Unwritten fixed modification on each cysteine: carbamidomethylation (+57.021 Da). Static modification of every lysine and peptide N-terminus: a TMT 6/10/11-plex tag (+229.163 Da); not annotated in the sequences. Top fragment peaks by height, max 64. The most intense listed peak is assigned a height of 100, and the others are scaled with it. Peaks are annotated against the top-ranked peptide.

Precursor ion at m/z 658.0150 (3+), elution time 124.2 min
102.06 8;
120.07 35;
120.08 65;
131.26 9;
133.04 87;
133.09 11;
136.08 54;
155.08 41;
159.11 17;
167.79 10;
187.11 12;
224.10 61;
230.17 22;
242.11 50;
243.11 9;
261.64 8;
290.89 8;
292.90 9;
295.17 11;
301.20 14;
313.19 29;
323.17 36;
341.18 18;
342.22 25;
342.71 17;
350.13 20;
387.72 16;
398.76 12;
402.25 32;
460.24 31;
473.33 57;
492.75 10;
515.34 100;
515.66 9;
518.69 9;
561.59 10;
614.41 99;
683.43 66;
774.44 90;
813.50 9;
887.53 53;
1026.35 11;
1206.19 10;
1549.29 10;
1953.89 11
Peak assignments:
y1+ +T: 120.07
y5+: 460.24
b1+ +A: 301.20
b2+ +T: 402.25
b3+ +L: 515.34
b4+ +V: 614.41
b5+ +C: 774.44
b6+ +L: 887.53
y1-H2O+: 102.06
PG internal: 155.08
SV-CO internal: 159.11
SV internal: 187.11
PGS-H2O internal: 224.10
PGS internal: 242.11
PGSV internal: 341.18
SDF internal: 350.13
immonium F: 120.08
immonium C(cam): 133.04
immonium Y: 136.08
tag ion: 230.17
Best hit: ATLVCLISDFYPGSVT - almost certain
Intensity explained: 68%; Cleavages seen: 8 of 15; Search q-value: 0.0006; Observed mass: 1971.023 Da; Termini: one end was not made by the enzyme; Residues whose order the peaks leave open: I7-Y11, P12-V15

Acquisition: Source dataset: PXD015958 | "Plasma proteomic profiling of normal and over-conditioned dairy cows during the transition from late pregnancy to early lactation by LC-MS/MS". The sample originates from Bos taurus. Sample conditions: strain: Holstein; material: blood plasma. Proteins were proteolysed with trypsin. The instrument used was Q Exactive Plus.